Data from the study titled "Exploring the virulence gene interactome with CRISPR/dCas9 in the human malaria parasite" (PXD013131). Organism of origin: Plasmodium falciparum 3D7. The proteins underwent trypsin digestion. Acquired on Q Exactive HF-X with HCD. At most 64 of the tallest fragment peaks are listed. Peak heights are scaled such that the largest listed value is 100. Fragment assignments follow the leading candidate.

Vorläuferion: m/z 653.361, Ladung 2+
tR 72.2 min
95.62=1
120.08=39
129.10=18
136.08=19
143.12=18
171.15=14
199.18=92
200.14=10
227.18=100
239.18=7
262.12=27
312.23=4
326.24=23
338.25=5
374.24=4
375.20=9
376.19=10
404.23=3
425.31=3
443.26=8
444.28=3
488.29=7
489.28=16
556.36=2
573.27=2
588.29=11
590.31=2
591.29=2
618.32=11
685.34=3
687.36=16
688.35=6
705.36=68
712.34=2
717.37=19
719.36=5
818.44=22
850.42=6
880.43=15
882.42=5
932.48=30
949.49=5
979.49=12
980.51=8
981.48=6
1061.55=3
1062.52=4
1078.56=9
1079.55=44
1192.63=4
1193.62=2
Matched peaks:
m/z 376.19: y3 +SNR
m/z 489.28: y4 +I
m/z 618.32: y5 +E
m/z 705.36: y6 +S
m/z 818.44: y7 +I
m/z 932.48: y8 +N
m/z 1079.55: y9 +F
m/z 1192.63: y10 +L
m/z 227.18: b2 +LL
m/z 374.24: b3 +F
m/z 488.29: b4 +N
m/z 1062.52: y9-NH3
m/z 199.18: a2
m/z 262.12: int FN
m/z 375.20: int LFN
m/z 120.08: F immonium
Match: LLFNISEISNR (prob. 0.99)
Mods: none | Share of listed intensity explained: 64% | Cleavages seen: 8 of 10 | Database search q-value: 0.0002 | From protein: N-acetyltransferase, GNAT family, putative (PF3D7_1437000, Q8IL96) | Location: 378-388 | Measured neutral mass: 1304.707 Da